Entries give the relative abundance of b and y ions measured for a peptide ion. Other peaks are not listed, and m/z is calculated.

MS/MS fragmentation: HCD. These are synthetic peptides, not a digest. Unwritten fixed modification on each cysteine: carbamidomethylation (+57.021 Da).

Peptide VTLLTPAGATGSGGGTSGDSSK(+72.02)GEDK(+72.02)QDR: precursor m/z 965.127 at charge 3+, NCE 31
Peak: 1824.784 / 42 = y17
Peak: 1552.672 / 67 = y13
Peak: 1465.640 / 128 = y12
Peak: 1408.619 / 10 = y11
Peak: 1293.592 / 113 = y10
Peak: 1234.044 / 46 = y25^2+
Peak: 1206.560 / 372 = y9
Peak: 1183.632 / 33 = b14
Peak: 1183.521 / 288 = y24^2+
Peak: 1119.528 / 178 = y8
Peak: 1099.476 / 69 = y22^2+
Peak: 925.535 / 31 = b10
Peak: 919.412 / 999 = y7
Peak: 884.385 / 193 = y16^2+
Peak: 862.390 / 232 = y6
Peak: 827.364 / 138 = y14^2+
Peak: 776.840 / 61 = y13^2+
Peak: 733.348 / 514 = y5
Peak: 704.813 / 93 = y11^2+
Peak: 618.321 / 202 = y4
Peak: 560.267 / 139 = y8^2+
Peak: 528.339 / 342 = b5
Peak: 427.292 / 177 = b4
Peak: 418.204 / 205 = y3
Peak: 314.207 / 315 = b3
Peak: 290.146 / 270 = y2
Peak: 201.123 / 161 = b2
Peak: 175.119 / 492 = y1

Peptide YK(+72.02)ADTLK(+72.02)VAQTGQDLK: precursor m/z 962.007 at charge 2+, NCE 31
Peak: 1559.828 / 222 = y14
Peak: 1548.790 / 68 = b13
Peak: 1488.790 / 79 = y13
Peak: 1373.763 / 144 = y12
Peak: 1272.716 / 84 = y11
Peak: 1159.632 / 428 = y10
Peak: 1063.567 / 32 = b8
Peak: 964.499 / 103 = b7
Peak: 959.516 / 775 = y9
Peak: 860.447 / 659 = y8
Peak: 789.410 / 301 = y7
Peak: 764.383 / 169 = b6
Peak: 661.352 / 541 = y6
Peak: 651.298 / 121 = b5
Peak: 580.320 / 12 = y10^2+
Peak: 567.806 / 10 = b9^2+
Peak: 560.304 / 358 = y5
Peak: 550.251 / 212 = b4
Peak: 503.282 / 79 = y4
Peak: 435.224 / 564 = b3
Peak: 430.727 / 10 = y8^2+
Peak: 375.224 / 194 = y3
Peak: 364.187 / 999 = b2
Peak: 260.197 / 207 = y2
Peak: 147.113 / 241 = y1

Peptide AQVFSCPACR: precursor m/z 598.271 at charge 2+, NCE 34
Peak: 996.439 / 798 = y8
Peak: 897.371 / 999 = y7
Peak: 750.302 / 652 = y6
Peak: 693.302 / 4 = b6
Peak: 663.270 / 201 = y5
Peak: 533.272 / 5 = b5
Peak: 503.239 / 332 = y4
Peak: 449.189 / 13 = y7^2+
Peak: 446.240 / 6 = b4
Peak: 406.187 / 15 = y3
Peak: 335.150 / 33 = y2
Peak: 332.139 / 20 = y5^2+
Peak: 299.171 / 203 = b3
Peak: 200.103 / 984 = b2
Peak: 175.119 / 101 = y1

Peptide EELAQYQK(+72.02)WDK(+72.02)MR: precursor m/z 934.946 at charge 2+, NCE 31
Peak: 1610.800 / 26 = y11
Peak: 1497.715 / 251 = y10
Peak: 1426.678 / 266 = y9
Peak: 1298.620 / 752 = y8
Peak: 1248.589 / 39 = b9
Peak: 1135.556 / 538 = y7
Peak: 1062.510 / 6 = b8
Peak: 1007.498 / 756 = y6
Peak: 870.425 / 10 = y12^2+
Peak: 807.382 / 625 = y5
Peak: 749.361 / 24 = y10^2+
Peak: 734.336 / 95 = b6
Peak: 649.814 / 10 = y8^2+
Peak: 621.302 / 482 = y4
Peak: 571.272 / 15 = b5
Peak: 531.759 / 27 = b8^2+
Peak: 506.276 / 420 = y3
Peak: 504.253 / 59 = y6^2+
Peak: 443.214 / 163 = b4
Peak: 372.177 / 384 = b3
Peak: 306.159 / 174 = y2
Peak: 259.092 / 999 = b2
Peak: 175.119 / 601 = y1

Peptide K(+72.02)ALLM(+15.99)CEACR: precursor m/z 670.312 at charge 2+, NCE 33
Peak: 934.437 / 67 = b7
Peak: 645.364 / 24 = b5
Peak: 570.254 / 14 = y9^2+
Peak: 498.329 / 55 = b4
Peak: 385.245 / 999 = b3
Peak: 272.160 / 724 = b2
Peak: 175.119 / 255 = y1

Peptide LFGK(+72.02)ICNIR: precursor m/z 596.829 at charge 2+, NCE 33
Peak: 932.498 / 939 = y7
Peak: 518.297 / 293 = b4
Peak: 466.753 / 231 = y7^2+
Peak: 402.246 / 421 = y3
Peak: 318.181 / 165 = b3
Peak: 288.203 / 321 = y2
Peak: 261.160 / 860 = b2
Peak: 175.119 / 999 = y1

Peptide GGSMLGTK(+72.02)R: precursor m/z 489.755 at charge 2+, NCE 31
Peak: 864.461 / 14 = y7
Peak: 777.429 / 84 = y6
Peak: 646.388 / 640 = y5
Peak: 533.304 / 999 = y4
Peak: 476.283 / 134 = y3
Peak: 389.218 / 27 = y6^2+
Peak: 375.235 / 30 = y2
Peak: 333.123 / 75 = b4
Peak: 323.698 / 63 = y5^2+
Peak: 202.082 / 241 = b3
Peak: 175.119 / 176 = y1
Peak: 115.050 / 22 = b2